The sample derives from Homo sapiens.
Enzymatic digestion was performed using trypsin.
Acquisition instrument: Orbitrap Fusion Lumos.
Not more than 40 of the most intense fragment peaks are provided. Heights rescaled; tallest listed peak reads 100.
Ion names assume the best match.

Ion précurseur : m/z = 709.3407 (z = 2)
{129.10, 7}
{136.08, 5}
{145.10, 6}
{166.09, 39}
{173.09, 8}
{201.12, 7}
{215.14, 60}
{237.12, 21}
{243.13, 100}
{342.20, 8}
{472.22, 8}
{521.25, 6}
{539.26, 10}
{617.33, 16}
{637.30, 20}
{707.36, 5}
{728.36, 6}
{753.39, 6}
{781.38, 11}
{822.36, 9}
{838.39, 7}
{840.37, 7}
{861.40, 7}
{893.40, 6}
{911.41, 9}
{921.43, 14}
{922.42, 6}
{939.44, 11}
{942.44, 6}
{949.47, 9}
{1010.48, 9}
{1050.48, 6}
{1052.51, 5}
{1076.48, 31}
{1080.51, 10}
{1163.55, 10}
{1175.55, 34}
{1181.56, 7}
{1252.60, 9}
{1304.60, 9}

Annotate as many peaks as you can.
y1 +F	166.09
y2 +A	237.12
y6	637.30
y8 +SH	861.40
y10 +SQ	1076.48
y11 +V	1175.55
y12 +E	1304.60
b2 +IE	243.13
b3 +V	342.20
b7	781.38
b9 +PA	949.47
b10 +M	1080.51
b11 +T	1181.56
b12 +A	1252.60
b11-18	1163.55
a2	215.14
a7	753.39
a10	1052.51
TA-28 internal	145.10
TA internal	173.09
PAMTA internal	472.22

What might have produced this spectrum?
IEVSQSHPAMTAF
Match confidence: 0.99

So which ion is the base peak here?
The peak at m/z 243.13 is the ion b2, which here means the first 2 residues (IE), charge 1+.

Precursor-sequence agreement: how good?
m/z (calc) = 709.3427; error = -2.8 ppm.

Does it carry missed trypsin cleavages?
No missed cleavages.